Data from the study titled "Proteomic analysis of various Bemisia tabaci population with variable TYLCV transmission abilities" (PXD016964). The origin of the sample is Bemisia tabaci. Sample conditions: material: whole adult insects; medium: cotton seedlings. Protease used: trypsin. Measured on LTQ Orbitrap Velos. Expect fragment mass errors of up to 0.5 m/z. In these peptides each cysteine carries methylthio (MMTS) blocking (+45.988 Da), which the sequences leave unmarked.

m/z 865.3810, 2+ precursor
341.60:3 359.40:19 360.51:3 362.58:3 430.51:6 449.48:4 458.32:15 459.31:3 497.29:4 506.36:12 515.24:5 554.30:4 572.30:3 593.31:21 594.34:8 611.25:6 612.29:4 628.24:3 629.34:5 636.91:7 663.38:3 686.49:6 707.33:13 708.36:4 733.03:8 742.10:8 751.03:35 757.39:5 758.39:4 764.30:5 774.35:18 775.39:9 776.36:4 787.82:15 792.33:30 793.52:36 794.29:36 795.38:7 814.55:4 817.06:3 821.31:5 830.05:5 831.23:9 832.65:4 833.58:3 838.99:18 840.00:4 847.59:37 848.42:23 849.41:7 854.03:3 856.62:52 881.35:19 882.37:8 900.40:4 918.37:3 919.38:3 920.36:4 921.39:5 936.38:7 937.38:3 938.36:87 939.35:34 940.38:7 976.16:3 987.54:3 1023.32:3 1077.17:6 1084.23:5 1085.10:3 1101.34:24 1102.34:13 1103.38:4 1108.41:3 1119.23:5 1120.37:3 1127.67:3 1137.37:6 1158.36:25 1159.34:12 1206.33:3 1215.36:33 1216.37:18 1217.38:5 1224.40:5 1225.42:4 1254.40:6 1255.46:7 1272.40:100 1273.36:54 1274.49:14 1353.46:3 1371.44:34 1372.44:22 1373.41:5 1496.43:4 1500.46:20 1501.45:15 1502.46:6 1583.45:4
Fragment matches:
mz,ion
458.32,b4
459.31,b4+i
497.29,b5-18
506.36,y5
515.24,b5
554.30,b6-18
572.30,b6
593.31,y6
594.34,y6+i
611.25,b7-18
629.34,b7
707.33,y7
708.36,y7+i
751.03,y16^2
764.30,a8
774.35,b8-18
792.33,b8
821.31,a9
831.23,b9-18
856.62,prec-18^2
881.35,y9
882.37,y9+i
918.37,b10-18
920.36,y10-18
921.39,y10-17
936.38,b10
937.38,b10+i
938.36,y10
939.35,y10+i
1023.32,b11
1101.34,y11
1102.34,y11+i
1137.37,b12
1158.36,y12
1159.34,y12+i
1215.36,y13
1216.37,y13+i
1224.40,b13
1225.42,b13+i
1254.40,y14-18
1255.46,y14-17
1272.40,y14
1273.36,y14+i
1353.46,y15-18
1371.44,y15
1372.44,y15+i
1496.43,b16
1500.46,y16
1501.45,y16+i
1583.45,b17
Assignment: TQEVGGGYGSSNSGSQSK - 0.99
PTMs: none
Elemental formula: C68H108N22O31
Calculated monoisotopic mass: 1728.7551 Da
Share of listed intensity explained: 68%
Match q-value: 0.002
Protein's organism: Bemisia tabaci
Neutral mass: 1728.747 Da
Cleavage: one end was not made by the enzyme
Residues the ladder does not order: T1-Q2, G14-Q16